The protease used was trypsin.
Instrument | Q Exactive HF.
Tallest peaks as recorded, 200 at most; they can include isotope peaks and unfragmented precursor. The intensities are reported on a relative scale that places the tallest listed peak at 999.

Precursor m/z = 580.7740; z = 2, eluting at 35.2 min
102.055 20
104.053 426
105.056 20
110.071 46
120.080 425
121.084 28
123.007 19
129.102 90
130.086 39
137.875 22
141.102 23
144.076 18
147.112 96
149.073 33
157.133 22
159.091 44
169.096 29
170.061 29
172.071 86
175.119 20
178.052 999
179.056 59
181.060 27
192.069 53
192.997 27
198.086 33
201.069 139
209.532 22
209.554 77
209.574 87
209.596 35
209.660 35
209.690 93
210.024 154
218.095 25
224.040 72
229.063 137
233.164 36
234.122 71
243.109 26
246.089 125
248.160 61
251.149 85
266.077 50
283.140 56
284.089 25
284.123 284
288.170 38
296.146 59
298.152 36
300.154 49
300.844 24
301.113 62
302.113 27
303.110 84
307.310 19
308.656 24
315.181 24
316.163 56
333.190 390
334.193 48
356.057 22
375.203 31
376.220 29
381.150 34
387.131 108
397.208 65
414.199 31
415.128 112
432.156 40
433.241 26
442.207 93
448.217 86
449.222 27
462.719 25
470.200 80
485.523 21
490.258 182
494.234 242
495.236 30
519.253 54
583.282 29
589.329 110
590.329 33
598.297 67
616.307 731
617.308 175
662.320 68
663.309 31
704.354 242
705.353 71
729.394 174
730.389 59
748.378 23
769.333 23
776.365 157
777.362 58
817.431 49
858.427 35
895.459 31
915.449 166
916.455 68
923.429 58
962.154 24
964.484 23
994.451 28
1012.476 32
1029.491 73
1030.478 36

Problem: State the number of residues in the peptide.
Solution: 10 residues in total.

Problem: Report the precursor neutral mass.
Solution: 1159.533 Da, found by subtracting 1.00728 from the m/z and multiplying the difference by 2.

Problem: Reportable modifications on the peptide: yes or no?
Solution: Modifications to report: none.

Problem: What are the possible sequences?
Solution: MNGELPADWK (0.99)

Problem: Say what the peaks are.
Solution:
  102.055 immonium E
  104.053 immonium M
  105.056 immonium M M+1
  129.102 y1-H2O
  130.086 y1-NH3
  147.112 y1
  159.091 immonium W
  218.095 a2
  229.063 b2-NH3
  246.089 b2
  284.123 internal PAD
  300.154 internal GEL
  301.113 internal NGE
  303.110 b3
  308.656 y5++
  315.181 y2-H2O
  316.163 y2-NH3
  333.190 y2
  334.193 y2 M+1
  397.208 internal GELP
  414.199 internal NGEL
  415.128 b4-NH3
  432.156 b4
  448.217 y3
  449.222 y3 M+1
  470.200 internal PADW
  519.253 y4
  598.297 y5-H2O
  616.307 y5
  617.308 y5 M+1
  729.394 y6
  858.427 y7
  915.449 y8
  916.455 y8 M+1
  1012.476 y9-NH3
  1029.491 y9
Likely interfering peptide: LHGGEPANFLDVGGGATK (3+, m/z 580.63): y2 248.160, b2 251.149, y4 376.220, y5 433.241, y6 490.258, b5 494.234, y7 589.329, b7 662.320, y8 704.354, b8 776.365, y9 817.431, b9 923.429